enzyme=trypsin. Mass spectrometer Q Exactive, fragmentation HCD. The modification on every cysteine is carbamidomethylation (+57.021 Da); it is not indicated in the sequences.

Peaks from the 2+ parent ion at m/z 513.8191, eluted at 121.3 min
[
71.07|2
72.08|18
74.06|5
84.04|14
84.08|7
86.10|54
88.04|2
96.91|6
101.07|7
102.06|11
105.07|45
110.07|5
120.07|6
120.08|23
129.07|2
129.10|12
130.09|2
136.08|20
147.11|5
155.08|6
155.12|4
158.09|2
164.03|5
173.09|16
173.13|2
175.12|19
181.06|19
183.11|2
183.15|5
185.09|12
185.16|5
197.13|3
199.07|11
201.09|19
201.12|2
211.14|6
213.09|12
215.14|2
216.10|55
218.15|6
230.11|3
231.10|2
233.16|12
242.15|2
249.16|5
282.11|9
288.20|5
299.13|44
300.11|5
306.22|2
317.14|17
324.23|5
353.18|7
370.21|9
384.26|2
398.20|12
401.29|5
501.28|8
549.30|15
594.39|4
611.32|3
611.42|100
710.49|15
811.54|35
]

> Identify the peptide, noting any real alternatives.
SQTVPLLIR
Assignment confidence: 0.99

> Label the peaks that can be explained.
y5 = 611.42, b2 = 216.10, Imm-L/I = 86.10, b3-H2O = 299.13, y7 = 811.54, y1 = 175.12, Imm-V = 72.08, b3 = 317.14, y6 = 710.49, Imm-Q-NH3 = 84.04, b4-H2O = 398.20, b2-NH3 = 199.07, Imm-Q = 101.07, PL internal = 211.14, PL-CO internal = 183.15, Imm-T = 74.06, PLL internal = 324.23, y3 = 401.29, y2 = 288.20, b3-NH3 = 300.11, y5-NH3 = 594.39, VP internal = 197.13, QT internal = 230.11, TV-CO internal = 173.13, TV internal = 201.12, y5++ = 306.22, TV-H2O internal = 183.11, y3-NH3 = 384.26, y1-NH3 = 158.09